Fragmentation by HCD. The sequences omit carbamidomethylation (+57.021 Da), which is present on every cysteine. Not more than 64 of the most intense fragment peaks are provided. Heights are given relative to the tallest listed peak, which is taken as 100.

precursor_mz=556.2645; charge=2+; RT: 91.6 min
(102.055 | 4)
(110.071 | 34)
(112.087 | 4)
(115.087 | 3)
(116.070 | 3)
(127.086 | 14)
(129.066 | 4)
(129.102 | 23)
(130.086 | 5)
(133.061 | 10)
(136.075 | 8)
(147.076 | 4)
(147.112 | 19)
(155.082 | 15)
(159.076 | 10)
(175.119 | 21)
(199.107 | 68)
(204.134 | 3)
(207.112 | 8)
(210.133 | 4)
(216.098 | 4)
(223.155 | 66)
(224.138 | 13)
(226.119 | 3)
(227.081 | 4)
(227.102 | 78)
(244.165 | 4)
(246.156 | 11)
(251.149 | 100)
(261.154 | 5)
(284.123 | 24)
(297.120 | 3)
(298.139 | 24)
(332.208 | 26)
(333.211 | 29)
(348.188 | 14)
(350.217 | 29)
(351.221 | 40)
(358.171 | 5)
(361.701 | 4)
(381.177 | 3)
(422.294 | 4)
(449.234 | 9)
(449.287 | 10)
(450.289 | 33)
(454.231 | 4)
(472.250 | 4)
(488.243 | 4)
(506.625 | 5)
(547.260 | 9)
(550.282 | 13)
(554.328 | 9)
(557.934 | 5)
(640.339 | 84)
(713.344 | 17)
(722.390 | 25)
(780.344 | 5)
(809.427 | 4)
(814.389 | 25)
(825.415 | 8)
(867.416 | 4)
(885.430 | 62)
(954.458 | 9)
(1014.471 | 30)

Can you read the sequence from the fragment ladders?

The neutral mass is 1110.514 Da for the 2+ precursor at m/z 556.2645.

y ions in order from the C-terminus, measured from water plus a proton (19.018):
y1 147.112: +128.094 = K
y2 204.134: +57.022 = G
y3 261.154: +57.020 = G
y4 348.188: +87.034 = S
y5 449.234: +101.046 = T
y6 550.282: +101.048 = T
y7 713.344: +163.062 = Y
y8 814.389: +101.045 = T
y9 885.430: +71.041 = A
y10 1014.471: +129.041 = E
Step from the last y ion to MH+: 97.05 = P

b series, read from the N-terminus, beginning at a proton (1.007):
b2 227.102: +226.095 = a mass that would fit E + P
b3 298.139: +71.037 = A

For the matched peptide, PEATYTTSGGK, the calculated mass is 1110.519 Da.

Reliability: 0.99
Matched peaks: 102.055 immonium E, 129.102 y1-H2O, 130.086 y1-NH3, 136.075 immonium Y, 147.112 y1, 199.107 a2, 204.134 y2, 227.102 b2, 261.154 y3, 298.139 b3, 348.188 y4, 381.177 b4-H2O, 449.234 y5, 547.260 p-H2O++, 550.282 y6, 713.344 y7, 814.389 y8, 867.416 y9-H2O, 885.430 y9, 1014.471 y10